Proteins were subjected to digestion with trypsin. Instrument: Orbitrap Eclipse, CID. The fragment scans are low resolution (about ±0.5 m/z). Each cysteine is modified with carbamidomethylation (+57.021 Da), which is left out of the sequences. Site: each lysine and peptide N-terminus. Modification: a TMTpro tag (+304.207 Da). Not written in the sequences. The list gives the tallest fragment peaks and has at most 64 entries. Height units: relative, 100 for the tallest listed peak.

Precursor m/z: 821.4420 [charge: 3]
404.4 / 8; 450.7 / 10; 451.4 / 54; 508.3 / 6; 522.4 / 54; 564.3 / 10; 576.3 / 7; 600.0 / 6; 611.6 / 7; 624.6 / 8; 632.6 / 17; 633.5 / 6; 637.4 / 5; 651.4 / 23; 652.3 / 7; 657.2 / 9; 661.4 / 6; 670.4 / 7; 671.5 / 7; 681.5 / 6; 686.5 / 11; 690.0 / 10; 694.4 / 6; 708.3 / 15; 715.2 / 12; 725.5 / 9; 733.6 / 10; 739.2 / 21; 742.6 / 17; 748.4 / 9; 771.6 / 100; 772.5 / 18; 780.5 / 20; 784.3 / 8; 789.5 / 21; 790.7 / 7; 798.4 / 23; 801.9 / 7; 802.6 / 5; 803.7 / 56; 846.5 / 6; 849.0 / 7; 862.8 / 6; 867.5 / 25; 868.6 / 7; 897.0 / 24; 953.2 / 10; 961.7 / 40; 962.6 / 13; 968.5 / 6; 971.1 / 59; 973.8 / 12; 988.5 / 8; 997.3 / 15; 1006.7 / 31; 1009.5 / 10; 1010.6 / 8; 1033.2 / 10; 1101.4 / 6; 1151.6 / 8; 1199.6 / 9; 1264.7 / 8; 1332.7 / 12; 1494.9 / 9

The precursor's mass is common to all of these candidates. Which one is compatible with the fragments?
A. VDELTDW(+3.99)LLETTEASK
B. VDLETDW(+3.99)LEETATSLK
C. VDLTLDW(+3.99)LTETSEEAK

Answer: C
b and y ions with a match: 3 for A, 6 for B and 15 for C.

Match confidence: high
Explained peaks:
971.1: b14++
522.4: y2
451.4: y1
961.7: b6 or b14-H2O++
1006.7: b15++
867.5: y5
651.4: y3
798.4: b11++
739.2: b10-H2O++
789.5: b11-H2O++
780.5: y4
742.6: y10-H2O++
733.6: b4
1494.9: b10
748.4: b10++
1151.6: b7
1264.7: b8
404.4: b1
868.6: y5 13C
652.3: y3 13C
846.5: b5
600.0: y8++
968.5: y6